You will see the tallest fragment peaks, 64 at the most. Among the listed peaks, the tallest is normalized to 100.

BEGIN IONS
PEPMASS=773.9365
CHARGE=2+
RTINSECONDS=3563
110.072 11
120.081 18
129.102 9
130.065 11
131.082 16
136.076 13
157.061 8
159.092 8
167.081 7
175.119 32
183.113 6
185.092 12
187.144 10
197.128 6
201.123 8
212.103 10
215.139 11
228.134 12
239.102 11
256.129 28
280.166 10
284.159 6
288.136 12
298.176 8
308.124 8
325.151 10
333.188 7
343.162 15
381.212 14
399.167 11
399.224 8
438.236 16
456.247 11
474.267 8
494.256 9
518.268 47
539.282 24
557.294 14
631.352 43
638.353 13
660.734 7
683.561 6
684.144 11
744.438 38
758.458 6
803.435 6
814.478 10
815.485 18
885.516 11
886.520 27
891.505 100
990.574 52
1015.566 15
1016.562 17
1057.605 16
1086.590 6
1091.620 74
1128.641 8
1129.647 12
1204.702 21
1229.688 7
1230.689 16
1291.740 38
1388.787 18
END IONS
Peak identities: [(175.12, "y1 +R"), (333.19, "y3 +SA"), (518.27, "y5 +GQ"), (631.35, "y6 +L"), (744.44, "y7 +L"), (891.51, "y8 +F"), (990.57, "y9 +V"), (1091.62, "y10 +T"), (1204.70, "y11 +L"), (1291.74, "y12 +S"), (1388.79, "y13 +P"), (256.13, "b2 +(+57.02)-TP"), (343.16, "b3 +S"), (456.25, "b4 +L"), (557.29, "b5 +T"), (803.44, "b7 +VF"), (325.15, "b3-H2O"), (438.24, "b4-H2O"), (539.28, "b5-H2O"), (638.35, "b6-H2O"), (131.08, "a1"), (228.13, "a2"), (167.08, "PS-H2O internal"), (183.11, "SL-H2O internal"), (185.09, "PS internal"), (187.14, "LT-CO internal"), (197.13, "LT-H2O internal"), (201.12, "SL internal"), (215.14, "LT internal"), (280.17, "PSL-H2O internal"), (298.18, "PSL internal"), (399.22, "PSLT internal"), (120.08, "imm. F")]
Sequences that fit:
- (+57.02)-TPSLTVFLLGQSAR (confidence 0.80)

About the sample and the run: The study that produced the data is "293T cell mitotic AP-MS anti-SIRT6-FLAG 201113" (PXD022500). Organism(s): Homo sapiens. Peptides were generated by digestion with trypsin. Fragmentation by HCD; spectra measured on Q Exactive HF.